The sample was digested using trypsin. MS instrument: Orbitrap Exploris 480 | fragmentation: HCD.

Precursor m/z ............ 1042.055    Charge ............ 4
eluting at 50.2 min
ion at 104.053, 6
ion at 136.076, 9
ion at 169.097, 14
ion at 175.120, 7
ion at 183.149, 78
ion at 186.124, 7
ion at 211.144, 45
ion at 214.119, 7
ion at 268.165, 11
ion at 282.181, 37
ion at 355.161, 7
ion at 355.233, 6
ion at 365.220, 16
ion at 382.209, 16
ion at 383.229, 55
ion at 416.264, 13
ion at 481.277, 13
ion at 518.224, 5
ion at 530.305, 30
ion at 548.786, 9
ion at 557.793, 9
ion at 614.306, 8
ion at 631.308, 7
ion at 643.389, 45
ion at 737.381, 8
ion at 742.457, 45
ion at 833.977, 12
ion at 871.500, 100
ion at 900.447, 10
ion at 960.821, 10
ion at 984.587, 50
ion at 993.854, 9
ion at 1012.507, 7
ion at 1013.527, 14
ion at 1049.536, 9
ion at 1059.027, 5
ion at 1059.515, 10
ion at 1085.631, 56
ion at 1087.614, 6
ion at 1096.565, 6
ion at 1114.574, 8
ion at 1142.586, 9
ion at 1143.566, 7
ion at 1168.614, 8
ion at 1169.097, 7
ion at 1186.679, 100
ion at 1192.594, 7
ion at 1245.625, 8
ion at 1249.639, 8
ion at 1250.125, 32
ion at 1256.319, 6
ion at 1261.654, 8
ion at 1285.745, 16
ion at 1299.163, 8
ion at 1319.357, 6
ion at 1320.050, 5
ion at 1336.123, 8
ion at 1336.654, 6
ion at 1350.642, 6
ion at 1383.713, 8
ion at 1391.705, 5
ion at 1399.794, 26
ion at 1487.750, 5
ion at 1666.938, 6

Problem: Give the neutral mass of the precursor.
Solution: 4164.191 Da, calculated as (m/z − 1.00728) × 4.

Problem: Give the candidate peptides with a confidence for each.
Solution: PIATPEQYITMLETAKKEGYAYPAVNVTTIEVINGALR
Confidence in the match: very high
Alternative assignments: n/a

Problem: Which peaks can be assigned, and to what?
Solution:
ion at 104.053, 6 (immonium M)
ion at 136.076, 9 (immonium Y)
ion at 169.097, 14 (internal PA)
ion at 175.120, 7 (y1)
ion at 183.149, 78 (a2)
ion at 186.124, 7 (internal VN-CO)
ion at 211.144, 45 (b2)
ion at 214.119, 7 (internal VN)
ion at 268.165, 11 (internal PAV)
ion at 282.181, 37 (b3)
ion at 355.161, 7 (internal PEQ)
ion at 355.233, 6 (a4)
ion at 365.220, 16 (b4-H2O)
ion at 382.209, 16 (internal PAVN)
ion at 383.229, 55 (b4)
ion at 416.264, 13 (y4)
ion at 481.277, 13 (internal PAVNV)
ion at 518.224, 5 (internal PEQY)
ion at 530.305, 30 (y5)
ion at 548.786, 9 (none)
ion at 557.793, 9 (none)
ion at 614.306, 8 (none)
ion at 631.308, 7 (internal PEQYI)
ion at 643.389, 45 (y6)
ion at 737.381, 8 (b7)
ion at 742.457, 45 (y7)
ion at 833.977, 12 (y16^2)
ion at 871.500, 100 (y8)
ion at 900.447, 10 (b8)
ion at 960.821, 10 (b26^3)
ion at 984.587, 50 (y9)
ion at 993.854, 9 (b27^3)
ion at 1012.507, 7 (none)
ion at 1013.527, 14 (b9)
ion at 1049.536, 9 (none)
ion at 1059.027, 5 (none)
ion at 1059.515, 10 (none)
ion at 1085.631, 56 (y10)
ion at 1087.614, 6 (none)
ion at 1096.565, 6 (b10-H2O)
ion at 1114.574, 8 (b10)
ion at 1142.586, 9 (none)
ion at 1143.566, 7 (none)
ion at 1168.614, 8 (none)
ion at 1169.097, 7 (none)
ion at 1186.679, 100 (y11)
ion at 1192.594, 7 (none)
ion at 1245.625, 8 (b11)
ion at 1249.639, 8 (none)
ion at 1250.125, 32 (b22^2)
ion at 1256.319, 6 (none)
ion at 1261.654, 8 (y34^3)
ion at 1285.745, 16 (y12)
ion at 1299.163, 8 (none)
ion at 1319.357, 6 (none)
ion at 1320.050, 5 (none)
ion at 1336.123, 8 (none)
ion at 1336.654, 6 (none)
ion at 1350.642, 6 (none)
ion at 1383.713, 8 (b25^2)
ion at 1391.705, 5 (none)
ion at 1399.794, 26 (y13)
ion at 1487.750, 5 (b13)
ion at 1666.938, 6 (y16)

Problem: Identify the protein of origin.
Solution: Fructose-bisphosphate aldolase (Amuc_0721, B2UQ23), residues 2 to 39.

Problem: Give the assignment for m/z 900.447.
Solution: m/z 900.447 is due to b8, that is, the first 8 residues (PIATPEQY), charge 1+.

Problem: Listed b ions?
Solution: b2, b3, b4, b7, b8, b9, b10, b11, b13, b22, b25, b26 and b27.